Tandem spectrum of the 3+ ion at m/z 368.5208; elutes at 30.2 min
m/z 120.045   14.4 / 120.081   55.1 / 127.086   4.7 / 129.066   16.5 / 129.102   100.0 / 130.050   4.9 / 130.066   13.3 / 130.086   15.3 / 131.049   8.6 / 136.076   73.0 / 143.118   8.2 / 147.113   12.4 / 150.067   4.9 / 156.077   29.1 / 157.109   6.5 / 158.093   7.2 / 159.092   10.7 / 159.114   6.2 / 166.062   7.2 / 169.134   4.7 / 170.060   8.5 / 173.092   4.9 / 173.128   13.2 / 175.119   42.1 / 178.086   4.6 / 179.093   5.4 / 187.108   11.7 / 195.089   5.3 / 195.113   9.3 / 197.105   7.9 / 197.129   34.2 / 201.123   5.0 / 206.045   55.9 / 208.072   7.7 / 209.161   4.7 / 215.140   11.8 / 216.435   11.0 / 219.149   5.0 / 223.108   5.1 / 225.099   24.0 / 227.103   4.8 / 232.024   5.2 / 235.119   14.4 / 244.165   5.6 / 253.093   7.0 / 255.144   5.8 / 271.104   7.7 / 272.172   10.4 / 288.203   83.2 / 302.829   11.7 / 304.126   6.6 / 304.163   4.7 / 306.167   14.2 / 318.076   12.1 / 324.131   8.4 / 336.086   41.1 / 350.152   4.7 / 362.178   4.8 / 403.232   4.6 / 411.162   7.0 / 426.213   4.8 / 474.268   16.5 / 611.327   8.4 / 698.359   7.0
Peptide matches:
1. EIYSHADIR | 99%
Molecular formula: C48H74N14O16 | Theoretical neutral mass: 1102.5407 Da | Error: -0.1 ppm | Intensity explained: 30% | Bond coverage: 6 of 8 | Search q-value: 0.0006 | Measured neutral mass: 1102.541 Da
Matched peaks:
136.076  Imm-Y
157.109  y1-H2O
158.093  y1-NH3
175.119  y1
215.140  a2
288.203  y2
306.167  y5^2
324.131  int. HAD
403.232  y3
411.162  int. SHAD
474.268  y4
611.327  y5
698.359  y6

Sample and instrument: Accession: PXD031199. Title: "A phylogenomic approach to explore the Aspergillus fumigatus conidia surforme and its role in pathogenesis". Sample details: material: conidial surface peptides (trypsin shaving); medium: potato dextrose agar. Proteins were digested with trypsin. Instrument for these spectra: Q Exactive HF.